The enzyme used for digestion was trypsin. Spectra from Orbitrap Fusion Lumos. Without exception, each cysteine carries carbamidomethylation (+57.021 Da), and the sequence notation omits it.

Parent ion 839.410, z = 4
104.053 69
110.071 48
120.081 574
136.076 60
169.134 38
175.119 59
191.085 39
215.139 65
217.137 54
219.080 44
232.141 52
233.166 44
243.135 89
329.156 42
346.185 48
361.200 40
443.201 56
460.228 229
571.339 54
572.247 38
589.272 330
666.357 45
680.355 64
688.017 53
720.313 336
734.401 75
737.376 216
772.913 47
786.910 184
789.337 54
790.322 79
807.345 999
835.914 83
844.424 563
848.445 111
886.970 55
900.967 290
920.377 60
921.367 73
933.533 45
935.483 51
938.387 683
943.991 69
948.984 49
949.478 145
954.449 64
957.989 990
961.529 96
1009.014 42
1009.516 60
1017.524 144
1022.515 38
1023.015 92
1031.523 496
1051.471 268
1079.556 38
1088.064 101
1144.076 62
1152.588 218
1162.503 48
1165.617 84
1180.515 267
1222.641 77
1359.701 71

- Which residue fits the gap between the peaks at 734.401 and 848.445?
  The separation is 114.044, consistent with asparagine (N) at residue mass 114.043.

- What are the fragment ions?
  175.119: y1 +R, 232.141: y2 +G, 346.185: y3 +N, 460.228: y4 +N, 589.272: y5 +E, 720.313: y6 +M, 807.345: y7 +S, 938.387: y8 +M, 1051.471: y9 +I, 1180.515: y10 +E, 361.200: b3 +GRF, 571.339: b5 +PL, 734.401: b6 +Y, 848.445: b7 +N, 961.529: b8 +L, 1165.617: b10 +GF, 1222.641: b11 +G, 1359.701: b12 +H, 680.355: b12^2+, 737.376: b13^2+ +N, 786.910: b14^2+ +V, 844.424: b15^2+ +D, 900.967: b16^2+ +L, 957.989: b17^2+ +N, 1031.523: b18^2+ +F, 688.017: b18^3+, 1088.064: b19^2+ +L, 1152.588: b20^2+ +E, 329.156: y3-NH3, 443.201: y4-NH3, 572.247: y5-NH3, 789.337: y7-H2O, 790.322: y7-NH3, 920.377: y8-H2O, 921.367: y8-NH3, 1162.503: y10-H2O, 835.914: b15-NH3^2+, 948.984: b17-H2O^2+, 949.478: b17-NH3^2+, 1022.515: b18-H2O^2+, 1023.015: b18-NH3^2+, 1079.556: b19-NH3^2+, 1144.076: b20-NH3^2+, 933.533: a8, 191.085: internal MS-CO, 215.139: internal LE-CO, 219.080: internal MS, 243.135: internal LE, 104.053: imm. M, 110.071: imm. H, 120.081: imm. F, 136.076: imm. Y

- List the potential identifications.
  GRFPLYNLGFGHNVDLNFLEIMSMENNGR 99%